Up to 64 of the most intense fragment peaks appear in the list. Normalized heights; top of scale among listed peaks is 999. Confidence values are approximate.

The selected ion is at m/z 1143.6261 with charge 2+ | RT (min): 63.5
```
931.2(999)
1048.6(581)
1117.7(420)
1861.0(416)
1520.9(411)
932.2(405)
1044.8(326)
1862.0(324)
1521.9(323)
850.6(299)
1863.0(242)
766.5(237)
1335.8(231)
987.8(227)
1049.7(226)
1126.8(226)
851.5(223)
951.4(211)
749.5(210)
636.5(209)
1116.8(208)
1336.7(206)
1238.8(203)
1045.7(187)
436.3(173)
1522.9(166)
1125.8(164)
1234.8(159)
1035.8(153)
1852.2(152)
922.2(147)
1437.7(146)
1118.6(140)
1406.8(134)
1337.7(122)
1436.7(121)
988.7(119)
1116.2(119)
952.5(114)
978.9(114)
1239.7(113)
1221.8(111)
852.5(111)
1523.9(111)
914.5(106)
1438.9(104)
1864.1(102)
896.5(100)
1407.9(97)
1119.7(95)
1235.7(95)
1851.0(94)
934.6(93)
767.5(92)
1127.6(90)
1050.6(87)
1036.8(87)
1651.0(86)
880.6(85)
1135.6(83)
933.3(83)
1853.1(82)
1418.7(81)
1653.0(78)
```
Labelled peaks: 436.3 -> y4; 636.5 -> y6; 850.6 -> y8; 1048.6 -> y10; 1135.6 -> y11; 1234.8 -> y12; 1406.8 -> y14; 1520.9 -> y15; 1861.0 -> y19; 931.2 -> y19++; 987.8 -> y20++; 1044.8 -> y21++; 766.5 -> b8; 880.6 -> b9; 1238.8 -> b13; 1436.7 -> b15; 1651.0 -> b17; 1851.0 -> b19; 1117.7 -> y11-H2O; 922.2 -> y19-H2O++; 1221.8 -> b13-NH3; 749.5 -> y7 or b8-NH3; 934.6 -> b10-NH3 or y9-NH3; 1335.8 -> y13 or b14; 767.5 -> b8 isotope; 1049.7 -> y10 isotope; 1235.7 -> y12 isotope; 1239.7 -> b13 isotope; 1407.9 -> y14 isotope; 1521.9 -> y15 isotope; 1862.0 -> y19 isotope
Hits: {"VVNLPSGVNATVSPTTITVTMGK": "99%"}
Theoretical neutral mass: 2285.2301 Da | Precursor error: +3.3 ppm | Cleavages seen: 11 of 22 | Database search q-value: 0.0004 | Order taken from the database: P5-V8, A10-T11, P14-T15, T16-I17, T18-V19, T20-K23

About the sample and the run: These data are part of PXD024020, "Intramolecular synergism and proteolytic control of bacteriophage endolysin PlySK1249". The study covers Streptococcus agalactiae FSL S3-026 and Streptococcus dysgalactiae subsp. equisimilis SK1249. The study examines how the multidomain architecture of the Streptococcus dysgalactiae phage endolysin PlySK1249 (amidase, LysM binding and CHAP endopeptidase domains) contributes to lysis and how host cell wall proteases cleave it. LC-MS/MS was used for three purposes: peptidoglycan digests from the full enzyme and truncated constructs, gel bands of proteolysed endolysin, and size-exclusion fractions of a cell wall protein extract, to identify the proteases. Protease for the digest: trypsin. Fragment m/z values are accurate only to about 0.5.